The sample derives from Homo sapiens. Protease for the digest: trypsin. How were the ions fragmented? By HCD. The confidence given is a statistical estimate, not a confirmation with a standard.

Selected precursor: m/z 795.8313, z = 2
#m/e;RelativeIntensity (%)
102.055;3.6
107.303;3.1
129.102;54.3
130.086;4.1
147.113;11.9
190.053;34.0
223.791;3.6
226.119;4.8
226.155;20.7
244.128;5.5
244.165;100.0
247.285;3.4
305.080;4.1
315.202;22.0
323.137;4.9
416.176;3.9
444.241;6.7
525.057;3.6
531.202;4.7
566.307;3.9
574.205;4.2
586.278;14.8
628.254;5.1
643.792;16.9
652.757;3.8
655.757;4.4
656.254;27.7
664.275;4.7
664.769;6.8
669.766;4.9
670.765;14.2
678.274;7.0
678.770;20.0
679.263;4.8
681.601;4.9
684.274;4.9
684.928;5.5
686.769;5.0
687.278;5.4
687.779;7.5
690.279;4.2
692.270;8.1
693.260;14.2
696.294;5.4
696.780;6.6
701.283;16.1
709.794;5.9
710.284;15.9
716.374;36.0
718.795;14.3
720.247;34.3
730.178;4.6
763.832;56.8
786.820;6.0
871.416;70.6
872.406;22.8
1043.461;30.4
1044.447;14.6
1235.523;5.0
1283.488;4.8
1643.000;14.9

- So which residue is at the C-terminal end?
  That is lysine (K).

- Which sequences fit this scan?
    (+42.01)-M(+15.99)DDKGDPSNEEAPK, 99%

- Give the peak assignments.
  147.113: y1, 244.165: y2, 315.202: y3, 444.241: y4, 871.416: y8, 1043.461: y10, 586.278: y11²⁺, 643.792: y12²⁺, 190.053: b1, 305.080: b2, 720.247: b6, 574.205: b10²⁺, 129.102: y1-H2O, 130.086: y1-NH3, 226.155: y2-H2O, 656.254: b6-CH4SO, 763.832: p-CH4SO²⁺, 786.820: p-H2O²⁺, 244.128: internal DK, 416.176: internal DDKG, 628.254: internal PSNEEA, 102.055: immonium E

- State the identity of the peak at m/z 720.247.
  The ion b6 gives the peak at m/z 720.247; it corresponds to the first 6 residues (MDDKGD), charge 1+.